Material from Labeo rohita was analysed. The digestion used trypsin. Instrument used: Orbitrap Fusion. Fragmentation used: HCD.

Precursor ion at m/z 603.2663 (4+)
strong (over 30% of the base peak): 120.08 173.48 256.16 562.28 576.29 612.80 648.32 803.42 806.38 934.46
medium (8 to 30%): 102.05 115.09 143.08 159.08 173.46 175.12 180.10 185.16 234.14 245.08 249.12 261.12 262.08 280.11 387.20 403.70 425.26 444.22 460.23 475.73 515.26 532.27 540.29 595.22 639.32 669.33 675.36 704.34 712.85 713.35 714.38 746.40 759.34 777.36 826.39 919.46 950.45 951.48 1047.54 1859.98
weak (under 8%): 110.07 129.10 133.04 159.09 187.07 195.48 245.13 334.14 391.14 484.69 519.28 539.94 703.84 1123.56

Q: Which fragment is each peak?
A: 102.05 -> immonium E | 110.07 -> immonium H | 120.08 -> immonium F | 133.04 -> immonium C(cam) | 159.08 -> a2 | 175.12 -> y1 | 187.07 -> b2 | 334.14 -> b3 | 403.70 -> y6^2 | 425.26 -> y3 | 460.23 -> y7^2 | 540.29 -> y4 | 562.28 -> y9^2 | 595.22 -> b5 | 612.80 -> y10^2 | 639.32 -> y11-18^2 | 648.32 -> y11^2 | 669.33 -> y5 | 703.84 -> y12-18^2 | 704.34 -> y12-18^2 iso1 | 712.85 -> y12^2 | 713.35 -> y12^2 iso1 | 777.36 -> y13^2 | 806.38 -> y6 | 919.46 -> y7 | 1123.56 -> y9

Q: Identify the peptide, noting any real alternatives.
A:
1) N(deam)AFTC(cam)FDEEATGFIHEDHLR [98%]

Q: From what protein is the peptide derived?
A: Myosin regulatory light polypeptide 9 (ROHU_015016, A0A498NQV2), residues 129 to 148; the same sequence is also encoded elsewhere (other genes: 1).

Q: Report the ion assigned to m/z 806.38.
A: That's y6 at m/z 806.38, in other words the last 6 residues (HEDHLR), charge 1+.